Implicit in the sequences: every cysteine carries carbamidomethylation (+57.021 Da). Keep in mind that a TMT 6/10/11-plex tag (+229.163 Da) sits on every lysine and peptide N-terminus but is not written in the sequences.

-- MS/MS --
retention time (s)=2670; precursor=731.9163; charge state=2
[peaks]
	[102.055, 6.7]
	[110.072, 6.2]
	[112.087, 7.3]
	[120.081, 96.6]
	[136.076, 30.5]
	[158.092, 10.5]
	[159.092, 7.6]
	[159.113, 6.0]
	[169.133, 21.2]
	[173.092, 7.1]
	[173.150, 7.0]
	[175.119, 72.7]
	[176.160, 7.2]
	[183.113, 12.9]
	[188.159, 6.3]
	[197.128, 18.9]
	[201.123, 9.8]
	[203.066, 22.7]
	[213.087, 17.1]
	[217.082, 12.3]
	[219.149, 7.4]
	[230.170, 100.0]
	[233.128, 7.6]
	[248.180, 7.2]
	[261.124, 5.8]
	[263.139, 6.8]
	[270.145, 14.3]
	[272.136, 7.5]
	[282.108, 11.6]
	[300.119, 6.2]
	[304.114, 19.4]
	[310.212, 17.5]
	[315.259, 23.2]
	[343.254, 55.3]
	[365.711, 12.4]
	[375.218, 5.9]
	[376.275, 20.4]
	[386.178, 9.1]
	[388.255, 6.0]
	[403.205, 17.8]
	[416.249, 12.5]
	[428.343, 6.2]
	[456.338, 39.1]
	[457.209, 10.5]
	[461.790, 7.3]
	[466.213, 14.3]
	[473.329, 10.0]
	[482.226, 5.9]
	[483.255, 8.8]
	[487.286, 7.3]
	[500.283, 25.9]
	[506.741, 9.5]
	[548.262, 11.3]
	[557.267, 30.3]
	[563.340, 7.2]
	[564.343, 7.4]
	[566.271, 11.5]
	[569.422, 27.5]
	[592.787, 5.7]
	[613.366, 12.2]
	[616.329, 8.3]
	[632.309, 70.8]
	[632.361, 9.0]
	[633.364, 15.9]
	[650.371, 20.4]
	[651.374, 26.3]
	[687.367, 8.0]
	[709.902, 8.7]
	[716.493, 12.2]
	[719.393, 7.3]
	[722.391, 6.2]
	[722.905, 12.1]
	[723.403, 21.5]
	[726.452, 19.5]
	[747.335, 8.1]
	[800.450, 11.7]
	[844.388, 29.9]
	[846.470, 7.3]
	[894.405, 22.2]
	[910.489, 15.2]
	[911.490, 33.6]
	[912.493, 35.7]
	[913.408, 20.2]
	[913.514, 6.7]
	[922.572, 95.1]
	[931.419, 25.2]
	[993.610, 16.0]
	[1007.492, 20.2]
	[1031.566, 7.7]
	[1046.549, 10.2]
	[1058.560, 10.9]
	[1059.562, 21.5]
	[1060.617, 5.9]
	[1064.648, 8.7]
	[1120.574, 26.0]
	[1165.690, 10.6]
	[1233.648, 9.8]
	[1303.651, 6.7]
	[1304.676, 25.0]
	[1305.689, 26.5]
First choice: LLIFNTENNR, 99%
Calculated monoisotopic mass: 1461.8143 Da | Precursor error: +2.6 ppm | Bond coverage: 6 of 9 | Source protein: Beta sliding clamp (DQK91_03980, A0A6P1ZNG6) | Measured neutral mass: 1461.818 Da | Stretches of unproven order: N5-E7
Peak labels: 175.119 is y1 | 403.205 is y3 | 747.335 is y6 | 894.405 is y7 | 1007.492 is y8 | 1120.574 is y9 | 343.254 is b1 | 456.338 is b2 | 569.422 is b3 | 716.493 is b4 | 1060.617 is b7 | 158.092 is y1-NH3 | 272.136 is y2-NH3 | 386.178 is y3-NH3 | 315.259 is a1 | 428.343 is a2 | 722.905 is precursor-H2O++ | 723.403 is precursor-NH3++ | 102.055 is E immonium | 112.087 is R-NH3 immonium | 120.081 is F immonium | 230.170 is tag ion
Probable second peptide in the scan: AESDPDSVTAAPVLLPVER, charge 3, m/z 732.40; its peaks: 500.283 is y4 | 613.366 is y5 | 632.309 is b4 | 726.452 is y6 | 844.388 is b6 | 922.572 is y8 | 931.419 is b7 | 993.610 is y9 | 1064.648 is y10 | 1165.690 is y11

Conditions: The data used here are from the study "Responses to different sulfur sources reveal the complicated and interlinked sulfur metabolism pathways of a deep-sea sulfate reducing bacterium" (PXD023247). The specimen is from Oceanidesulfovibrio marinus. Recorded for this sample: run type: fraction series; strain: CS1; material: cells. Digestion: trypsin. The spectra come from Q Exactive Plus, and fragmentation was by HCD.